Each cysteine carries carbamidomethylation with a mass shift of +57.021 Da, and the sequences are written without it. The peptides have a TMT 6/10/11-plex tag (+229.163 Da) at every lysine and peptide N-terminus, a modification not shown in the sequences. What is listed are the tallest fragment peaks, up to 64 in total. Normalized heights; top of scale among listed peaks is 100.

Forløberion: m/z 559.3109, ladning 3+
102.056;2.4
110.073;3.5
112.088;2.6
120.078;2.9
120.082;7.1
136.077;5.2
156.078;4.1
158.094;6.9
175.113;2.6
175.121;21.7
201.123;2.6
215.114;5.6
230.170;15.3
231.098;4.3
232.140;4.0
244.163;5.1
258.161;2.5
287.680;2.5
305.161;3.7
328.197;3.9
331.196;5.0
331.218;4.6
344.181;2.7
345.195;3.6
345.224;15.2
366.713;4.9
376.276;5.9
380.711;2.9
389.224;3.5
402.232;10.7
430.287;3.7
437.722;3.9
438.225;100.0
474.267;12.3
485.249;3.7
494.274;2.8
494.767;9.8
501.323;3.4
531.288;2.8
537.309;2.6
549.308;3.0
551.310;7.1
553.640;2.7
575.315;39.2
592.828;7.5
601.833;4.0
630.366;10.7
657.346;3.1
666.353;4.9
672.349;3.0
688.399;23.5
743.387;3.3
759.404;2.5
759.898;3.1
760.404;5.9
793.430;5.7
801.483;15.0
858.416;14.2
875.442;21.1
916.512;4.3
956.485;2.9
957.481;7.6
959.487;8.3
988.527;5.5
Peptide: RESSADILTEIGR
Probability correct: 0.99
Modified residues: only the fixed ones; Theoretical neutral mass: 1674.9104 Da; Error: +0.3 ppm; Backbone bonds with an ion: 10 of 12; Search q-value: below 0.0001; Organism: Rattus norvegicus; Observed mass: 1674.911 Da; Stretches of unproven order: R1-E2
Identified fragments:
  102.056 immonium E
  112.088 immonium R-NH3
  158.094 y1-NH3
  175.121 y1
  215.114 y2-NH3
  230.170 whole tag
  231.098 int TE
  232.140 y2
  258.161 b2 2+
  328.197 y3-NH3
  344.181 int LTE
  345.195 b4 2+
  345.224 y3
  380.711 b5 2+
  438.225 b6 2+
  474.267 y4
  494.274 y9 2+
  494.767 b7 2+
  551.310 b8 2+
  553.640 precursor-NH3 3+
  575.315 y5
  592.828 b9-H2O 2+
  601.833 b9 2+
  657.346 b10-H2O 2+
  666.353 b10 2+
  672.349 b4-NH3
  688.399 y6
  743.387 b5-NH3
  801.483 y7
  858.416 b6-NH3
  875.442 b6
  916.512 y8
  988.527 b7

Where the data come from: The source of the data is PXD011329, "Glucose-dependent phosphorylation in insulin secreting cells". The sample was prepared from Rattus norvegicus. The study asks how glucose stimulation changes protein phosphorylation and kinase activity over time in insulin-secreting rat beta-cells. INS-1E cells were exposed to high glucose (16.7 mM) or kept at low glucose (2.5 mM) for 5, 30 and 60 min. Samples were TMT10plex-multiplexed, so each run holds several conditions, and both phospho-enriched and non-enriched fractions were analysed. The sample: strain: INS-1E; material: cell lysate; medium: Krebs-Ringer bicarbonate HEPES buffer; multiplexed conditions: high glucose 16.7 mM and low glucose 2.5 mM at 5, 30 and 60 min. Digestion enzyme: trypsin. Data were collected on LTQ Orbitrap Elite.